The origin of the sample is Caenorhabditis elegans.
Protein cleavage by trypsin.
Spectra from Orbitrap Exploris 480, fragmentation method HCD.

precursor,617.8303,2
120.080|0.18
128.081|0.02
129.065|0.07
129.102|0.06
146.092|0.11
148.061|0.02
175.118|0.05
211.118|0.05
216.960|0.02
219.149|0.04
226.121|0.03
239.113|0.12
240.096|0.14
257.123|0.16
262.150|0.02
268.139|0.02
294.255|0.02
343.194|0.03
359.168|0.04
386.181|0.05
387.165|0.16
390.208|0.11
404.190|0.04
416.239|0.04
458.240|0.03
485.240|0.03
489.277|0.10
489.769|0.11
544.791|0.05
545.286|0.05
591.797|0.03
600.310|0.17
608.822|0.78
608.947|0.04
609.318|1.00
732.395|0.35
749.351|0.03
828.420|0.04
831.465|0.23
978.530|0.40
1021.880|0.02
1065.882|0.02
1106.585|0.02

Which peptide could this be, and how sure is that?
QQFVDKVQSR
Certainty: very strong, 99%
Not ruled out: none in contention

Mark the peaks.
- y1, 175.118
- y2, 262.150
- y3, 390.208
- y4, 489.277
- y6, 732.395
- y7, 831.465
- y7++, 416.239
- y8, 978.530
- y8++, 489.769
- y9, 1106.585
- b2, 257.123
- b3, 404.190
- y9-H2O++, 544.791
- y9-NH3++, 545.286
- b2-H2O, 239.113
- b2-NH3, 240.096
- b3-H2O, 386.181
- b3-NH3, 387.165
- b7-NH3, 828.420
- p-H2O++, 608.822
- p-NH3++, 609.318
- internal VDK, 343.194
- imm. F, 120.080

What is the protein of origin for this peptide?
Vitellogenin-6 (vit-6, P18948), residues 426 to 435.

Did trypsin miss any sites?
Yes, 1: after K6.

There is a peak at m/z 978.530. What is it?
m/z 978.530 is identified as y8, representing the last 8 residues (FVDKVQSR), charge 1+.